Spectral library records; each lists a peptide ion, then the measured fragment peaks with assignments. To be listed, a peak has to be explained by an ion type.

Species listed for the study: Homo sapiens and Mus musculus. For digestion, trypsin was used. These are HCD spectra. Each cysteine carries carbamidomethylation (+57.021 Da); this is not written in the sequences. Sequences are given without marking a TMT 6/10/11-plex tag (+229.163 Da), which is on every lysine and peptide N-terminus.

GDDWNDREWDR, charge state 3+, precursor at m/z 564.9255
[
Mz 517.24 | relInt 100 | label b(3)
Mz 175.12 | relInt 98 | label y(1)
Mz 230.17 | relInt 89 | label tag ion
Mz 588.76 | relInt 67 | label y(8)²⁺
Mz 159.09 | relInt 48 | label imm. W
Mz 759.82 | relInt 41 | label b(10)²⁺
Mz 381.19 | relInt 37 | label y(5)²⁺
Mz 402.22 | relInt 29 | label b(2)
Mz 605.27 | relInt 29 | label y(4)
Mz 476.23 | relInt 27 | label y(3)
Mz 646.27 | relInt 21 | label y(9)²⁺
Mz 587.26 | relInt 17 | label y(4)-H2O
Mz 932.40 | relInt 14 | label b(6)
Mz 544.75 | relInt 13 | label b(7)²⁺
Mz 290.15 | relInt 13 | label y(2)
Mz 702.31 | relInt 10 | label b(9)²⁺
Mz 744.34 | relInt 10 | label y(5)-NH3
Mz 158.09 | relInt 10 | label y(1)-NH3
Mz 112.09 | relInt 9 | label imm. R-NH3
Mz 609.26 | relInt 8 | label b(8)²⁺
Mz 703.33 | relInt 7 | label b(4)
Mz 859.37 | relInt 7 | label y(6)-NH3
Mz 273.12 | relInt 6 | label y(2)-NH3
Mz 817.36 | relInt 5 | label b(5)
Mz 157.11 | relInt 5 | label y(1)-H2O
]
Reliability: 99%

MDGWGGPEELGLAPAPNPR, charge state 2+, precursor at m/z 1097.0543
[
Mz 230.17 | relInt 100 | label tag ion
Mz 476.24 | relInt 78 | label b(2)
Mz 255.14 | relInt 31 | label y(2)-NH3
Mz 719.34 | relInt 27 | label b(4)
Mz 533.26 | relInt 26 | label b(3)
Mz 776.36 | relInt 25 | label b(5)
Mz 691.34 | relInt 24 | label a(4)
Mz 651.36 | relInt 23 | label y(6)
Mz 833.38 | relInt 21 | label b(6)
Mz 212.10 | relInt 19 | label internal PN
Mz 361.21 | relInt 19 | label b(1)
Mz 333.22 | relInt 19 | label a(1)
Mz 175.12 | relInt 17 | label y(1)
Mz 1717.88 | relInt 17 | label y(17)
Mz 483.26 | relInt 17 | label y(4)
Mz 466.24 | relInt 16 | label y(4)-NH3
Mz 1005.59 | relInt 15 | label y(10)
Mz 1474.76 | relInt 14 | label y(15)
Mz 272.17 | relInt 14 | label y(2)
Mz 448.25 | relInt 12 | label a(2)
Mz 722.38 | relInt 12 | label y(7)
Mz 369.19 | relInt 10 | label y(3)-NH3
Mz 169.10 | relInt 8 | label internal AP
]
Reliability: 99%

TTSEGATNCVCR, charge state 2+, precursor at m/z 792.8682
[
Mz 230.17 | relInt 100 | label tag ion
Mz 937.39 | relInt 54 | label y(8)
Mz 331.22 | relInt 52 | label b(1)
Mz 776.39 | relInt 49 | label b(6)
Mz 1254.51 | relInt 45 | label y(11)
Mz 175.12 | relInt 38 | label y(1)
Mz 318.12 | relInt 38 | label y(2)-NH3
Mz 991.48 | relInt 36 | label b(8)
Mz 648.33 | relInt 31 | label b(4)
Mz 705.36 | relInt 28 | label b(5)
Mz 303.22 | relInt 27 | label a(1)
Mz 1153.46 | relInt 25 | label y(10)
Mz 877.44 | relInt 23 | label b(7)
Mz 432.26 | relInt 22 | label b(2)
Mz 519.30 | relInt 21 | label b(3)
Mz 783.86 | relInt 20 | label precursor-H2O²⁺
Mz 133.04 | relInt 17 | label imm. C(cam)
Mz 1123.52 | relInt 16 | label a(9)
Mz 1151.51 | relInt 14 | label b(9)
Mz 620.34 | relInt 13 | label a(4)
Mz 708.29 | relInt 13 | label y(5)
Mz 809.33 | relInt 13 | label y(6)
Mz 260.10 | relInt 12 | label internal CV
Mz 1066.44 | relInt 12 | label y(9)
Mz 417.19 | relInt 12 | label y(3)-NH3
Mz 1250.59 | relInt 11 | label b(10)
Mz 335.15 | relInt 11 | label y(2)
Mz 691.26 | relInt 11 | label y(5)-NH3
Mz 859.42 | relInt 9 | label b(7)-H2O
Mz 748.40 | relInt 9 | label a(6)
Mz 784.35 | relInt 9 | label precursor-NH3²⁺
Mz 491.30 | relInt 9 | label a(3)
Mz 232.11 | relInt 8 | label internal CV-CO
Mz 275.08 | relInt 8 | label internal NC
Mz 880.38 | relInt 8 | label y(7)
Mz 158.09 | relInt 8 | label y(1)-NH3
Mz 434.22 | relInt 7 | label y(3)
Mz 594.25 | relInt 6 | label y(4)
Mz 404.27 | relInt 6 | label a(2)
Mz 577.23 | relInt 6 | label y(10)²⁺
Mz 630.33 | relInt 5 | label b(4)-H2O
]
Reliability: 99%

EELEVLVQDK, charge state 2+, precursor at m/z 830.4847
[
Mz 230.17 | relInt 100 | label tag ion
Mz 376.28 | relInt 81 | label y(1)
Mz 730.38 | relInt 52 | label b(4)
Mz 942.53 | relInt 38 | label b(6)
Mz 488.25 | relInt 27 | label b(2)
Mz 619.36 | relInt 27 | label y(3)
Mz 601.34 | relInt 23 | label b(3)
Mz 1041.60 | relInt 21 | label b(7)
Mz 1284.68 | relInt 20 | label b(9)
Mz 718.43 | relInt 18 | label y(4)
Mz 359.21 | relInt 15 | label b(1)
Mz 930.58 | relInt 13 | label y(6)
Mz 460.26 | relInt 11 | label a(2)
Mz 491.30 | relInt 11 | label y(2)
Mz 821.47 | relInt 10 | label precursor-H2O²⁺
Mz 1301.74 | relInt 9 | label y(9)
Mz 1172.71 | relInt 8 | label y(8)
Mz 331.22 | relInt 8 | label a(1)
Mz 702.39 | relInt 8 | label a(4)
Mz 1059.63 | relInt 7 | label y(7)
Mz 573.34 | relInt 5 | label a(3)
Mz 243.13 | relInt 3 | label internal EL
Mz 342.20 | relInt 3 | label internal LEV
]
Reliability: 99%

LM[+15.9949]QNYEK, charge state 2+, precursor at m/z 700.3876
[
Mz 668.39 | relInt 100 | label y(3)
Mz 230.17 | relInt 61 | label tag ion
Mz 376.28 | relInt 21 | label y(1)
Mz 315.26 | relInt 21 | label a(1)
Mz 343.25 | relInt 17 | label b(1)
Mz 993.52 | relInt 15 | label y(6)-CH4SO
Mz 505.32 | relInt 8 | label y(2)
Mz 426.29 | relInt 7 | label b(2)-CH4SO
Mz 782.42 | relInt 5 | label y(4)
Mz 910.49 | relInt 4 | label y(5)
Mz 893.45 | relInt 4 | label y(5)-NH3
Mz 960.50 | relInt 3 | label b(6)-CH4SO
Mz 831.45 | relInt 3 | label b(5)-CH4SO
Mz 732.40 | relInt 2 | label b(4)
]
Reliability: 99%